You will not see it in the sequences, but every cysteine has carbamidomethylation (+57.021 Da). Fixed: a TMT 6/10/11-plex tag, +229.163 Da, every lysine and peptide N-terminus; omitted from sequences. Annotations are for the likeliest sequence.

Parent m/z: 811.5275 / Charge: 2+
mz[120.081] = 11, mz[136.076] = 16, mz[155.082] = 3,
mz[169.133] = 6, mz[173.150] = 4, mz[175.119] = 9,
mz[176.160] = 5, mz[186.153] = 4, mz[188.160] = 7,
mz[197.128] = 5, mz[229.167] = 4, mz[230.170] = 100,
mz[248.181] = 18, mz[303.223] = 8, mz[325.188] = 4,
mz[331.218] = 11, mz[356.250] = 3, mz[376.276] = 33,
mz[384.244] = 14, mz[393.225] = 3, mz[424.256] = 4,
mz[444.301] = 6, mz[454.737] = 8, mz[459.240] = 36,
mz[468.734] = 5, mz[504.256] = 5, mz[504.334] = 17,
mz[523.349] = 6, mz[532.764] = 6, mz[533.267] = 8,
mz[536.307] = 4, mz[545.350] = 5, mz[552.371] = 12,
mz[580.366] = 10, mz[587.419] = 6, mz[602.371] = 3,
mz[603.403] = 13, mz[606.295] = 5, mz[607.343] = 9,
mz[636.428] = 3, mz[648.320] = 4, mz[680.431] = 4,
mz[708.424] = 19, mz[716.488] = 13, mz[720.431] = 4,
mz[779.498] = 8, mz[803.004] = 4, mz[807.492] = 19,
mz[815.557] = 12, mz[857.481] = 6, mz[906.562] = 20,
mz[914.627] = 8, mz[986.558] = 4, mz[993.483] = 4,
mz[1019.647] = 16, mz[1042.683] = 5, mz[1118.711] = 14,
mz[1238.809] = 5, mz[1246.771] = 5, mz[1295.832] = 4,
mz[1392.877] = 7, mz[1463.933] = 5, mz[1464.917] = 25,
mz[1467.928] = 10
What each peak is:
ion	m/z
intact tag	230.170
int(PVQ)	325.188
a2	356.250
y1	376.276
b2	384.244
int(PVQV)	424.256
y2	504.334
a4	552.371
b4	580.366
y3	603.403
a5	680.431
b5	708.424
y4	716.488
a6	779.498
prec-NH3++	803.004
b6	807.492
y5	815.557
b7	906.562
y6	914.627
b8	1019.647
y7	1042.683
b9	1118.711
y9	1238.809
b10	1246.771
y10	1295.832
Top hit: PGPVQVVLVQK [0.99]
Modified residues: only the fixed ones | Chemical formula: C70[13C]8H134N16[15N]2O18 | Calculated monoisotopic mass: 1621.0333 Da | Precursor error: +4.4 ppm | Backbone bonds with an ion: 9 of 10 | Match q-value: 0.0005 | From protein: Atlastin-3 (ATL3, Q6DD88) | Residues: 24-34 | Species: Homo sapiens | Stretches of unproven order: P3-V4

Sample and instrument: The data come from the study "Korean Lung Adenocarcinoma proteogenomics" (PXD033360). Sample from Homo sapiens. Conditions of this sample: material: lung tissue; clinical group: never-smoker lung adenocarcinoma without EGFR or ALK alteration; extract: tryptic peptides, high-pH reversed-phase fraction, global proteome; fraction: 21. Peptides were generated by digestion with trypsin. Acquisition details: instrument Q Exactive, fragmentation HCD.